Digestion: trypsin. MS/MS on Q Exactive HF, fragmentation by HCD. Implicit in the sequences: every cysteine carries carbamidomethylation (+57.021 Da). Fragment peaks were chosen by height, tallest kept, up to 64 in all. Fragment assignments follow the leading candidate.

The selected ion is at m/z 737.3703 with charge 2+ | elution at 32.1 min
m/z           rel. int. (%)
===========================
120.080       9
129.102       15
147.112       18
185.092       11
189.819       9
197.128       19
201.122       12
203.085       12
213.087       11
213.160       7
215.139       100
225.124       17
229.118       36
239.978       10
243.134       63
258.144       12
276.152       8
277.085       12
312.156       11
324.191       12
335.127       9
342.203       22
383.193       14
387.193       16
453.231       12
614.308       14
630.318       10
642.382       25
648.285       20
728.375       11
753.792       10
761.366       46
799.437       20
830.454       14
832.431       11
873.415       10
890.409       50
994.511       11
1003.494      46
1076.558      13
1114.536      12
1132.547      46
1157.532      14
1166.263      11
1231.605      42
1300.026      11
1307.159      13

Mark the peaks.
- y1 +K, 147.112
- y2 +E, 276.152
- y5 +NEE, 648.285
- y6 +L, 761.366
- y7 +E, 890.409
- y8 +L, 1003.494
- y9 +E, 1132.547
- y10 +V, 1231.605
- b2 +EI, 243.134
- b3 +V, 342.203
- y1-18, 129.102
- y2-18, 258.144
- y9-18, 1114.536
- b2-18, 225.124
- b3-18, 324.191
- b4-18, 453.231
- a2, 215.139
- internal VE-28, 201.122
- internal IV, 213.160
- internal VE, 229.118

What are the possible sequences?
EIVELELNEEEK
P(correct): 0.99

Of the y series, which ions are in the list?
y1, y2, y5, y6, y7, y8, y9 and y10.

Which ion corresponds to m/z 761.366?
The annotation at m/z 761.366 is y6, which stands for the last 6 residues (LNEEEK), charge 1+.